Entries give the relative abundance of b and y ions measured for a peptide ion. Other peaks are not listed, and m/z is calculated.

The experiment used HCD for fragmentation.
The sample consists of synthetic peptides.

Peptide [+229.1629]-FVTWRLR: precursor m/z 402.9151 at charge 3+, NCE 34
-----
(175.119,692) <y1>,
(288.203,461) <y2>,
(315.695,154) <y4^2+>,
(366.219,77) <y5^2+>,
(377.239,999) <b1>,
(415.753,307) <y6^2+>,
(460.271,538) <b5^2+>,
(476.307,922) <b2>,
(516.813,154) <b6^2+>,
(577.355,461) <b3>
-----

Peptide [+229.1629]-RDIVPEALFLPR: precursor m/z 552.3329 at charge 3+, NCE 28
-----
(251.153,714) <b2^2+>,
(272.172,143) <y2>,
(307.695,285) <b3^2+>,
(357.229,999) <b4^2+>,
(385.256,143) <y3>,
(470.277,571) <b6^2+>,
(471.774,714) <y8^2+>,
(505.795,571) <b7^2+>,
(532.324,571) <y4>,
(562.337,571) <b8^2+>,
(635.871,428) <b9^2+>,
(645.408,285) <y5>,
(692.414,285) <b10^2+>,
(713.451,428) <b4>,
(716.445,428) <y6>,
(942.541,571) <y8>
-----

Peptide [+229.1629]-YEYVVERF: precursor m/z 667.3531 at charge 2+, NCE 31
-----
(166.086,70) <y1>,
(322.187,360) <y2>,
(393.234,200) <b1>,
(451.230,70) <y3>,
(522.276,380) <b2>,
(550.298,60) <y4>,
(584.814,669) <b7^2+>,
(649.367,110) <y5>,
(685.339,549) <b3>,
(784.408,999) <b4>,
(812.430,400) <y6>,
(883.476,679) <b5>,
(941.473,380) <y7>,
(1012.519,579) <b6>
-----

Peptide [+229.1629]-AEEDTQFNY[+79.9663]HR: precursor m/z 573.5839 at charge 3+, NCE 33
-----
(175.119,160) <y1>,
(278.107,50) <y3^2+>,
(301.207,60) <b1>,
(312.178,160) <y2>,
(335.129,120) <y4^2+>,
(408.663,290) <y5^2+>,
(430.250,200) <b2>,
(472.692,30) <y6^2+>,
(523.216,110) <y7^2+>,
(555.208,240) <y3>,
(559.292,310) <b3>,
(580.730,10) <y8^2+>,
(669.250,659) <y4>,
(674.319,999) <b4>,
(775.367,360) <b5>,
(816.319,759) <y5>,
(903.426,300) <b6>,
(944.377,10) <y6>,
(1045.425,10) <y7>,
(1050.494,30) <b7>
-----

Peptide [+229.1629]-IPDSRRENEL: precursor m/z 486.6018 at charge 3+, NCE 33
-----
(132.102,10) <y1>,
(343.254,80) <b1>,
(452.236,999) <y7^2+>,
(555.334,340) <b3>,
(558.276,10) <y9^2+>
-----

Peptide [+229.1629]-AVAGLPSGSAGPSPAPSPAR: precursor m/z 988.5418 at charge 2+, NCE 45
-----
(175.119,230) <y1>,
(246.156,20) <y2>,
(301.207,999) <b1>,
(343.209,100) <y3>,
(400.276,559) <b2>,
(430.241,20) <y4>,
(471.313,500) <b3>,
(527.294,100) <y5>,
(528.334,699) <b4>,
(598.331,20) <y6>,
(641.418,210) <b5>,
(695.383,120) <y7>,
(879.468,50) <y9>,
(936.490,60) <y10>,
(1007.527,20) <y11>,
(1040.594,10) <b10>,
(1094.559,20) <y12>,
(1097.615,20) <b11>,
(1151.580,20) <y13>,
(1238.612,20) <y14>,
(1335.665,100) <y15>,
(1505.771,20) <y17>
-----

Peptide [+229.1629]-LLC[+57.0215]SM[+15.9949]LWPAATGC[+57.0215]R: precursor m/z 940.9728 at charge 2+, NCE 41
-----
(175.119,360) <y1>,
(335.150,40) <y2>,
(343.254,999) <b1>,
(392.171,190) <y3>,
(456.338,539) <b2>,
(493.219,100) <y4>,
(564.256,90) <y5>,
(616.369,260) <b3>,
(703.401,370) <b4>,
(732.346,470) <y7>,
(850.436,100) <b5>,
(918.425,170) <y8>,
(963.521,50) <b6>,
(1031.509,130) <y9>
-----

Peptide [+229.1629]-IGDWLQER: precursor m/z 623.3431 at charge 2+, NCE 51
-----
(175.119,420) <y1>,
(304.162,50) <y2>,
(343.254,120) <b1>,
(400.276,90) <b2>,
(432.220,30) <y3>,
(515.303,999) <b3>,
(545.304,30) <y4>,
(701.382,90) <b4>,
(731.383,110) <y5>,
(814.466,10) <b5>,
(903.432,10) <y7>
-----

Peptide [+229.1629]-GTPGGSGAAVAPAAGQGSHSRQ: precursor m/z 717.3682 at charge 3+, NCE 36
-----
(303.178,30) <y2>,
(388.239,110) <b2>,
(390.210,70) <y3>,
(400.194,10) <y7^2+>,
(428.705,40) <y8^2+>,
(464.223,100) <y9^2+>,
(499.742,60) <y10^2+>,
(527.268,50) <y4>,
(542.314,40) <b4>,
(548.268,420) <y11^2+>,
(583.787,120) <y12^2+>,
(599.335,50) <b5>,
(614.300,40) <y5>,
(671.322,150) <y6>,
(686.367,60) <b6>,
(743.389,340) <b7>,
(799.381,70) <y7>,
(814.426,340) <b8>,
(856.402,260) <y8>,
(885.463,809) <b9>,
(927.439,180) <y9>,
(984.531,240) <b10>,
(998.476,130) <y10>,
(1055.568,240) <b11>,
(1095.529,999) <y11>,
(1166.566,250) <y12>,
(1265.635,40) <y13>,
(1294.695,10) <b14>,
(1336.672,20) <y14>
-----

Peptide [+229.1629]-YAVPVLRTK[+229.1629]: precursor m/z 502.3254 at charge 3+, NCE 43
-----
(317.216,30) <y3^2+>,
(373.758,30) <y4^2+>,
(376.276,290) <y1>,
(393.234,320) <b1>,
(464.271,789) <b2>,
(471.819,230) <y6^2+>,
(477.323,400) <y2>,
(514.826,50) <b7^2+>,
(521.353,80) <y7^2+>,
(556.871,120) <y8^2+>,
(563.339,999) <b3>,
(565.350,30) <b8^2+>,
(633.424,20) <y3>,
(660.392,30) <b4>,
(746.509,10) <y4>,
(759.460,110) <b5>,
(845.577,20) <y5>,
(872.544,20) <b6>,
(942.630,230) <y6>,
(1041.698,10) <y7>,
(1112.735,30) <y8>
-----

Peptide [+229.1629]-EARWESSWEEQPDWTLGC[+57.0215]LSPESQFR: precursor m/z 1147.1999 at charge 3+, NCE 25
-----
(175.119,40) <y1>,
(322.187,40) <y2>,
(451.240,50) <b5^2+>,
(537.278,110) <y4>,
(538.272,50) <b7^2+>,
(586.351,40) <b3>,
(695.833,130) <b9^2+>,
(760.354,230) <b10^2+>,
(763.373,310) <y6>,
(824.384,809) <b11^2+>,
(850.405,260) <y7>,
(896.920,310) <y15^2+>,
(901.473,40) <b5>,
(930.424,999) <b13^2+>,
(963.489,130) <y8>,
(1023.463,300) <b14^2+>,
(1073.987,260) <b15^2+>,
(1075.537,50) <b7>,
(1123.520,200) <y9>,
(1130.529,440) <b16^2+>,
(1159.040,140) <b17^2+>,
(1180.542,480) <y10>,
(1183.031,40) <y19^2+>,
(1293.626,210) <y11>,
(1295.597,260) <b19^2+>,
(1339.113,330) <b20^2+>,
(1394.673,150) <y12>,
(1452.161,90) <b22^2+>,
(1580.753,270) <y13>,
(1633.240,50) <b25^2+>,
(1647.760,140) <b11>,
(1792.832,140) <y15>
-----

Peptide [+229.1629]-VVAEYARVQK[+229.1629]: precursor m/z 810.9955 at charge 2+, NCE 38
-----
(329.239,999) <b1>,
(376.276,579) <y1>,
(428.307,509) <b2>,
(497.306,180) <y6^2+>,
(499.344,230) <b3>,
(504.334,210) <y2>,
(509.798,90) <b7^2+>,
(603.403,210) <y3>,
(623.361,90) <b9^2+>,
(628.387,350) <b4>,
(791.450,130) <b5>,
(862.487,110) <b6>,
(993.604,270) <y6>,
(1018.588,90) <b7>,
(1122.647,130) <y7>,
(1193.684,340) <y8>,
(1292.752,579) <y9>
-----